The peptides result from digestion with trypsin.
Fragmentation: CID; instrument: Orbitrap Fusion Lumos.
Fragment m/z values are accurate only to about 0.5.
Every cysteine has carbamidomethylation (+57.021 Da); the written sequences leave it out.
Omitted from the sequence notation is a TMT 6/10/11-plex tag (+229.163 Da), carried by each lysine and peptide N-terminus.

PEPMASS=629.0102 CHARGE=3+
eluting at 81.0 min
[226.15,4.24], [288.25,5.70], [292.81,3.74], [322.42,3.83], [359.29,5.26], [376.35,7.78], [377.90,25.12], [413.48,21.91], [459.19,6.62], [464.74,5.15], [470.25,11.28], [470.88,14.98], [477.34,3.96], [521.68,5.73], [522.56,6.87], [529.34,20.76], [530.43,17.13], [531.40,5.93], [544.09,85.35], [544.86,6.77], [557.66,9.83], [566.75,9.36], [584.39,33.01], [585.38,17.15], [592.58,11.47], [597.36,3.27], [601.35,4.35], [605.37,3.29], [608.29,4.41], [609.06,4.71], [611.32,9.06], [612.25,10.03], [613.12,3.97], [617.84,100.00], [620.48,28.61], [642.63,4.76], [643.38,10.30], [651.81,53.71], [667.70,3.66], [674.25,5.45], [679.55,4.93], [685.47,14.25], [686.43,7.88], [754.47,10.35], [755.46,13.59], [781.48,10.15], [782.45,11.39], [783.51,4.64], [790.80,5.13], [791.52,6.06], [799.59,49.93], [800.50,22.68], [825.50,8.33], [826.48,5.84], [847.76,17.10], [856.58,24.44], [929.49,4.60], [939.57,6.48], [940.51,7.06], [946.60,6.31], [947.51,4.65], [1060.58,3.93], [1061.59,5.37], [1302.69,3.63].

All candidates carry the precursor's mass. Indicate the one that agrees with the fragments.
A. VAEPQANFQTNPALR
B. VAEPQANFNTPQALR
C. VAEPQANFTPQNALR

The answer is B. The b and y ion matches total 11 for A, 14 for B and 12 for C.

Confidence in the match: 0.99
Peaks accounted for: {"544.09": "b(8)++", "651.81": "b(10)++", "799.59": "b(13)++ or y(7)", "584.39": "y(5)", "377.90": "b(5)++", "413.48": "b(6)++", "529.34": "b(3)", "685.47": "y(6)", "782.45": "y(7)-NH3", "470.25": "b(7)++ or y(4)-NH3", "754.47": "b(5)", "781.48": "y(7)-H2O", "566.75": "y(10)++", "825.50": "b(6)", "686.43": "y(6) iso1", "939.57": "b(7)", "946.60": "y(8)", "288.25": "y(2)", "359.29": "y(3)", "464.74": "y(8)-H2O++", "947.51": "y(8) iso1", "783.51": "y(7)-NH3 iso1", "929.49": "y(8)-NH3", "1060.58": "y(9)", "292.81": "y(5)++"}